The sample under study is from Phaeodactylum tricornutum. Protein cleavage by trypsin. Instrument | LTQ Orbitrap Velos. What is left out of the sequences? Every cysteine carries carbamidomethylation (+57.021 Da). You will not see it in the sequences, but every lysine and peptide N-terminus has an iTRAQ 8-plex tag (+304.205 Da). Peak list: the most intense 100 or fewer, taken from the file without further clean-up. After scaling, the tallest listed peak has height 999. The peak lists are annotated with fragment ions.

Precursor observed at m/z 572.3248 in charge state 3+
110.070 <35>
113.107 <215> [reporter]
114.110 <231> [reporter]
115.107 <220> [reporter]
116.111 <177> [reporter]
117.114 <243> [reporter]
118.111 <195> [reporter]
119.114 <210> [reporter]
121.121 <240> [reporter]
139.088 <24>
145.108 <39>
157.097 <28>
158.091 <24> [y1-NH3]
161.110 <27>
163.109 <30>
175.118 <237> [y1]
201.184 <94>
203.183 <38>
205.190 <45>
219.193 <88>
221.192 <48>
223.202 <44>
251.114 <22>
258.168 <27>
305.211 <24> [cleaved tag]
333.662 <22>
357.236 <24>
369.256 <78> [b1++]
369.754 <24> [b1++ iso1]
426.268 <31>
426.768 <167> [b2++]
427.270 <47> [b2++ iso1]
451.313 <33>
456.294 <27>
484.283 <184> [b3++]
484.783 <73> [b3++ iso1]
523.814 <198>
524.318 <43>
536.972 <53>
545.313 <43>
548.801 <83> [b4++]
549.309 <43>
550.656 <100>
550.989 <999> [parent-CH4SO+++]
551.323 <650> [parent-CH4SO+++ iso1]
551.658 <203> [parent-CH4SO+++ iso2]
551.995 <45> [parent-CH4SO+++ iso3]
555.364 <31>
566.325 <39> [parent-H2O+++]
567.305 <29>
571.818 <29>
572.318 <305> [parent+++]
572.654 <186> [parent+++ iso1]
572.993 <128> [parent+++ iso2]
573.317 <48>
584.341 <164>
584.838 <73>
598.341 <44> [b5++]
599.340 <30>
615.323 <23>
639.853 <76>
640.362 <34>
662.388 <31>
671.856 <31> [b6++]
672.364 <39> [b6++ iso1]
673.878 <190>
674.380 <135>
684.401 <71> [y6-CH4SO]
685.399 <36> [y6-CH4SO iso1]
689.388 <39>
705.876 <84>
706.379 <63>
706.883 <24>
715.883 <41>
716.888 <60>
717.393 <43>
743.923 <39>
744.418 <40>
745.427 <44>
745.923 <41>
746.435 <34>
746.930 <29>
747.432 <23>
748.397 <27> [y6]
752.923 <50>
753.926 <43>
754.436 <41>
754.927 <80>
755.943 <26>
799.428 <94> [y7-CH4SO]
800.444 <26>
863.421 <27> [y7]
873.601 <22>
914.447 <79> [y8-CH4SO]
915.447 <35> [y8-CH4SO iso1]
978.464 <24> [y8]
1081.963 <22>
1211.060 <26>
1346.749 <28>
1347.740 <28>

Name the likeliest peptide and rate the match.
KDDEVM[Oxidation]VVR
Match probability: 99%

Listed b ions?
b1, b2, b3, b4, b5 and b6.

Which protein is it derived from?
KOW domain-containing protein (PTTT1_LOCUS48903, A0A8J9TMB3), residues 51 to 59.

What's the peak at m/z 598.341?
The peak at m/z 598.341 comes from b5++, that is, the first 5 residues (KDDEV), charge 2+.